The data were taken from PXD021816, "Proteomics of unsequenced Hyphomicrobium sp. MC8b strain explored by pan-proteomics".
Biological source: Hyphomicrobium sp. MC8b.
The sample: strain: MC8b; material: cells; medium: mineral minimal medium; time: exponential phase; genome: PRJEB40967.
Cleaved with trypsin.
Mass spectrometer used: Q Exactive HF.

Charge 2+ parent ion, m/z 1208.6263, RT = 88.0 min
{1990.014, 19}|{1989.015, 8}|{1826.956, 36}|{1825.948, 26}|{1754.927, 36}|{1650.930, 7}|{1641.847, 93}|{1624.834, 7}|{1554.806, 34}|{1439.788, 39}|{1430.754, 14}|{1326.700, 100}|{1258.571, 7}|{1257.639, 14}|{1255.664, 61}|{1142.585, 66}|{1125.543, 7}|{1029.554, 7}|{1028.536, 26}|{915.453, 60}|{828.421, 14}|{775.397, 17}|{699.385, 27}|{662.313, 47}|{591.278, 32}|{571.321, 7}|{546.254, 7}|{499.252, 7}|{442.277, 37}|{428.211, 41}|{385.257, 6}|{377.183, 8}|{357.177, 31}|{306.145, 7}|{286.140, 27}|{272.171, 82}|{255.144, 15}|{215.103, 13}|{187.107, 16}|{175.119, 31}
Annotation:
- 175.12: y1
- 272.17: y2
- 385.26: y3
- 442.28: y4
- 571.32: y5
- 699.39: y6
- 828.42: y7
- 915.45: y8
- 1028.54: y9
- 1142.59: y10
- 1255.66: y11
- 1326.70: y12
- 1439.79: y13
- 1554.81: y14
- 1641.85: y15
- 1754.93: y16
- 662.31: b7
- 775.40: b8
- 255.14: y2-NH3
- 1125.54: y10-NH3
- 1624.83: y15-NH3
- 306.15: AAY internal
- 377.18: AAAY internal
- 428.21: QEGL internal
Best hit: DIAAAYGISDIALNISEQEGLPR [very likely, 90%]; else DIAAAGYISDIALNISEQEGLPR [long shot, 5%]
Modified residues: none
Formula: C105H170N28O37
Theoretical neutral mass: 2415.2282 Da
Mass error: +4.1 ppm
Intensity explained: 76%
Cleavages seen: 16 of 22
Source protein: Glycosyltransferase involved in cell wall bisynthesis (SAMN04488557_0266, A0A1I7MU90)
Stretches of unproven order: D1-G7